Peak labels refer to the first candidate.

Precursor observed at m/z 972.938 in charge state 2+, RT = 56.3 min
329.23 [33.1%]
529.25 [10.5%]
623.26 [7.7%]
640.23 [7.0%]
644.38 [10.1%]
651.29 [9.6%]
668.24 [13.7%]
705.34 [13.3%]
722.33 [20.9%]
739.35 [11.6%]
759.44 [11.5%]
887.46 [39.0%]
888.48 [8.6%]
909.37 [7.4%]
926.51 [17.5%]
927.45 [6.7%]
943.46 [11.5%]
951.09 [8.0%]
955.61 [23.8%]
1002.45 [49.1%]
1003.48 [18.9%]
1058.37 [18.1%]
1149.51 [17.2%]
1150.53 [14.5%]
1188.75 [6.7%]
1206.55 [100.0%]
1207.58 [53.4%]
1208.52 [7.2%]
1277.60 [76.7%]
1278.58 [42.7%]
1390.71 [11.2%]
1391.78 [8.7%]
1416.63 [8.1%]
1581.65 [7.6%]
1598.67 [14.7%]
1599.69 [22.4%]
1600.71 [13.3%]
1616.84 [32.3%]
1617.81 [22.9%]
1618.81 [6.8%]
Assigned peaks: 329.23 (y3 +PGR); 529.25 (y5 +SL); 644.38 (y6 +D); 759.44 (y7 +D); 887.46 (y9 +GA); 1002.45 (y10 +D); 1149.51 (y11 +F); 1206.55 (y12 +G); 1277.60 (y13 +A); 1390.71 (y14 +L); 668.24 (b5); 739.35 (b6 +A); 943.46 (b8 +GF); 1058.37 (b9 +D); 1416.63 (b13); 1616.84 (b15 +SL); 1188.75 (y12-H2O); 651.29 (b5-NH3); 722.33 (b6-NH3); 926.51 (b8-NH3); 1598.67 (b15-H2O); 1599.69 (b15-NH3); 640.23 (a5); 888.48 (y9+i); 927.45 (b8-NH3+i); 1003.48 (y10+i); 1150.53 (y11+i); 1207.58 (y12+i); 1278.58 (y13+i); 1391.78 (y14+i); 1600.71 (b15-NH3+i); 1617.81 (b15+i)
Interpretation: YYNNLAGFDGADDSLPGR (prob. 0.99)
Modified residues: none
Molecular formula: C85H121N23O30
Cleavages seen: 10 of 17
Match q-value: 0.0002
Measured neutral mass: 1943.861 Da

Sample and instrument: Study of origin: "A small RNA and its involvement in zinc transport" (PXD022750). The sample derives from Haloferax volcanii. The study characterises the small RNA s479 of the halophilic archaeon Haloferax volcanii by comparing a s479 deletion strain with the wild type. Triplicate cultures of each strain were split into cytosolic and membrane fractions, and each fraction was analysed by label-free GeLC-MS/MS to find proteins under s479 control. Cells lysed by sonication; cytosolic and membrane fractions separated by ultracentrifugation; 20 µg protein by 1D SDS-PAGE, 10 gel slices, in-gel trypsin digestion; C18 nano-LC (EASY-nLC II), 86 min gradient, LTQ Orbitrap Velos Pro, label-free. Digested with trypsin. The fragmentation method was CID, and the measurements were made on LTQ Orbitrap Velos. Fragment tolerance: 0.5 m/z.